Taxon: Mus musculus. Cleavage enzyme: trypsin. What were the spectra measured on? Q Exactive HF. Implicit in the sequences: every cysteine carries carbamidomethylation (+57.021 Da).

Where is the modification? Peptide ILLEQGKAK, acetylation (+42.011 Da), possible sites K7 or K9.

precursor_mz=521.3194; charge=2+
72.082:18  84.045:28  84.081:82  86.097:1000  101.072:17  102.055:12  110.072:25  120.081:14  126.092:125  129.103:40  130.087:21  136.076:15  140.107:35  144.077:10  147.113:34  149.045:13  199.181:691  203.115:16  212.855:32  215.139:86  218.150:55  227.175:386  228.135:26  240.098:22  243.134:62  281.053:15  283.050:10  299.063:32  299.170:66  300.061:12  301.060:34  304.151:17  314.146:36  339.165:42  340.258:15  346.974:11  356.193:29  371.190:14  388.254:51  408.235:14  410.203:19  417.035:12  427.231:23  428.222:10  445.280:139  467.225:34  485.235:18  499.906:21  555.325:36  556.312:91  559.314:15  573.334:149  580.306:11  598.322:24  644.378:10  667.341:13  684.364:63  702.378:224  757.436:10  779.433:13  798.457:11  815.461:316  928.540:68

Checked against y1 at 147.113 and y2 at 218.150: K7 fits, no fit for K9. The answer is K7, corresponding to ILLEQGK(ac)AK.

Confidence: 0.99
Annotation:
84.045	immonium E-H2O
84.081	immonium K-NH3
86.097	immonium L/I
101.072	immonium Q
102.055	immonium E
126.092	immonium K(ac)-NH3
129.103	y1-H2O
130.087	y1-NH3
147.113	y1
199.181	a2
215.139	LE-CO internal
218.150	y2
227.175	b2
228.135	GK(ac) internal
243.134	LE internal
299.170	GK(ac)A internal
340.258	b3
356.193	QGK(ac) internal
371.190	LEQ internal
388.254	y3
408.235	y7++
427.231	QGK(ac)A internal
445.280	y4
485.235	EQGK(ac) internal
556.312	y5-NH3
573.334	y5
684.364	y6-H2O
702.378	y6
815.461	y7
928.540	y8